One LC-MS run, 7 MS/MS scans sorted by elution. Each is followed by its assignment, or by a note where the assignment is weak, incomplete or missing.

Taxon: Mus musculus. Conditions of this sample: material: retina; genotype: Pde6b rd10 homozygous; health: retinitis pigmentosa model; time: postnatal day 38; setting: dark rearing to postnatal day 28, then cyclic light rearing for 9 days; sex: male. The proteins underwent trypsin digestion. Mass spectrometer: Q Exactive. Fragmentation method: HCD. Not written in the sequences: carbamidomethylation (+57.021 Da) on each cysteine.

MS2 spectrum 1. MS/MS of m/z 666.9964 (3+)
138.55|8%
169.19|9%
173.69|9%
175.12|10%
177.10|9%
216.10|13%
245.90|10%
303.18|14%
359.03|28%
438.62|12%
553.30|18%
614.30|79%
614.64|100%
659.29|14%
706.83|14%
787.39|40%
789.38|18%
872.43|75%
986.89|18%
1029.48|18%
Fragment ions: -
Candidates, best first: none found

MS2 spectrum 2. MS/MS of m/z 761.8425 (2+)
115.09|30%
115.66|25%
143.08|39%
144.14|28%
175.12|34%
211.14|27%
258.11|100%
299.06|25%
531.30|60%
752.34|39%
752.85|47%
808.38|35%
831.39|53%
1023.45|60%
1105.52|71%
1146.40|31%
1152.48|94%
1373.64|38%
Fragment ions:
115.09 a2
143.08 b2
258.11 b3
752.85 parent-18^2
1023.45 y9
1152.48 y10
Candidates, best first:
* AADLEDTTEEETAK [probable]
Molecular formula: C61H99N15O30
Precursor mass error: +1.5 ppm

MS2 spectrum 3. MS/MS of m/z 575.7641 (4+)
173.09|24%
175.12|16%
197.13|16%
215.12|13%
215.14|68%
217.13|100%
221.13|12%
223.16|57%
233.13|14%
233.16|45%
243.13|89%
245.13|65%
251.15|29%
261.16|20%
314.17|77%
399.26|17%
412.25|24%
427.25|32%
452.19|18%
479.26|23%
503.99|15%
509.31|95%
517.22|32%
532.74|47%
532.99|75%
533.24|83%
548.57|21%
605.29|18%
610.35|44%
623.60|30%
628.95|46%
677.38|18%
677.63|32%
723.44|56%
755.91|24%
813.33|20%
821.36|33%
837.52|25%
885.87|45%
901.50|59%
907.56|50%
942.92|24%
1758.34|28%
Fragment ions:
173.09 b2
261.16 y2
479.26 y4
532.74 y18^4
532.99 y18^4 isotope
533.24 y18^4 2nd isotope
677.63 y17^3
821.36 y14^2
885.87 y15^2
Candidates, best first:
* ATPFIECNGGRGTCHYFANK [probable]
Molecular formula: C99H146N30O30S2
Precursor mass error: +0.5 ppm
Apparently also in the isolation window: LEAIITPPPAK (2+, m/z 575.35): b2 243.13, b3 314.17, y4 412.25, y5 509.31, y6 610.35, y7 723.44, y9 907.56

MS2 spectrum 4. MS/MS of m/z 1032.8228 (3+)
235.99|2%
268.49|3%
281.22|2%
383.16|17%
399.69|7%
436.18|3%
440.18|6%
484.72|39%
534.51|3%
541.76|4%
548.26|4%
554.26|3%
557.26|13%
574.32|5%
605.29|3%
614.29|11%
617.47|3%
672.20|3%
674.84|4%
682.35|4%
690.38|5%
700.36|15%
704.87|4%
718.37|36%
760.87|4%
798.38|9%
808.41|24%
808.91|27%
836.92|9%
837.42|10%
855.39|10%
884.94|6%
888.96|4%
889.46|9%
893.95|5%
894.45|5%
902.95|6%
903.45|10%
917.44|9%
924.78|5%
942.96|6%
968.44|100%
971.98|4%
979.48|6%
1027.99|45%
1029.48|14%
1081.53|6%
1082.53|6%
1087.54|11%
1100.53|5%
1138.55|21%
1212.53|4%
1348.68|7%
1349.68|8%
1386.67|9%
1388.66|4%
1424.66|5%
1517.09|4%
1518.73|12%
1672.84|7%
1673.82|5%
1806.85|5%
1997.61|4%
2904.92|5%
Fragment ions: -
Candidates, best first: not identified

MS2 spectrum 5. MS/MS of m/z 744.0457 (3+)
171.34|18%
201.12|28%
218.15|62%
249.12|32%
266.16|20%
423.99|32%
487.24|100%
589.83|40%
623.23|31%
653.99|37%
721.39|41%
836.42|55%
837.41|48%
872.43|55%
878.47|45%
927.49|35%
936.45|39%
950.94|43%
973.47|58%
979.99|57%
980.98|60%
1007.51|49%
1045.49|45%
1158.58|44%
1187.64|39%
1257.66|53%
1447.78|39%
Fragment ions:
201.12 y2-17
218.15 y2
487.24 y9^2
721.39 y7
836.42 y8
936.45 y17^2
973.47 y9
979.99 y18^2
1045.49 b10
1158.58 b11
1257.66 b12
1447.78 y13
Candidates, best first:
* TGISEGHTVYIVHDGFEGLAK [probable]
Molecular formula: C100H152N26O32
Precursor mass error: +3.9 ppm

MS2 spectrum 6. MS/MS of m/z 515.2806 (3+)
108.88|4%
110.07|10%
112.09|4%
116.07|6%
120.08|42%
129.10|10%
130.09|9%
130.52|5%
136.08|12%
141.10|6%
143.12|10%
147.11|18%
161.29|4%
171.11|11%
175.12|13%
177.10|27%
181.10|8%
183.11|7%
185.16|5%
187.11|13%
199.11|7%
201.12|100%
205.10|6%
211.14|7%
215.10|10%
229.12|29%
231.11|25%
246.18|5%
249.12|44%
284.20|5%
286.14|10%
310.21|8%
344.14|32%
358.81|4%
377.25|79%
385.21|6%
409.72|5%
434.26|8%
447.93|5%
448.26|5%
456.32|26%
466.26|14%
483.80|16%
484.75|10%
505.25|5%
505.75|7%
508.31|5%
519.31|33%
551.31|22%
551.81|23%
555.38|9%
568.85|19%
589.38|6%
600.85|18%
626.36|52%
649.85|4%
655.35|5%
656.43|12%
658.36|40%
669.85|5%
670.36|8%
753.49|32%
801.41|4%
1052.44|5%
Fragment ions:
112.09 imm(R-17)
175.12 y1
201.12 a2
229.12 b2
284.20 int AVL
286.14 int DVA
344.14 b3
385.21 int DVAV
409.72 y7^2
434.26 y8-64^2
466.26 y8^2
519.31 y10-64^2
551.31 y10^2
551.81 y10^2 isotope
568.85 y11-64^2
600.85 y11^2
626.36 y12-64^2
649.85 y12-17^2
658.36 y12^2
801.41 y7-17
Candidates, best first:
* DLDVAVLVGSM(ox)PRR [probable]
Molecular formula: C65H114N20O21S
Precursor mass error: +0.7 ppm

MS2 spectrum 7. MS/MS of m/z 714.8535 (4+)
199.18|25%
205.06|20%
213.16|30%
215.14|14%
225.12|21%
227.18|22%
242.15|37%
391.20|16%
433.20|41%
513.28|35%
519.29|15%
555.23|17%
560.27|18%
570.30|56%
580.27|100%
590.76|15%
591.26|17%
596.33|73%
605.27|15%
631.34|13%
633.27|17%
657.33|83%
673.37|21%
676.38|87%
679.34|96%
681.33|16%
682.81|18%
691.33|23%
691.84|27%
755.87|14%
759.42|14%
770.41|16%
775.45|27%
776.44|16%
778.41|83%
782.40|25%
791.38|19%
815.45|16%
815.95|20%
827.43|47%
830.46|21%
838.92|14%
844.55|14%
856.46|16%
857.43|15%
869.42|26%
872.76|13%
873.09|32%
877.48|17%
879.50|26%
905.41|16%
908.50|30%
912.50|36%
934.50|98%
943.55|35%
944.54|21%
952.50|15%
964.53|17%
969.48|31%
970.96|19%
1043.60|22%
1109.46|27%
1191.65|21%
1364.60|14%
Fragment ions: -
Candidates, best first: unknown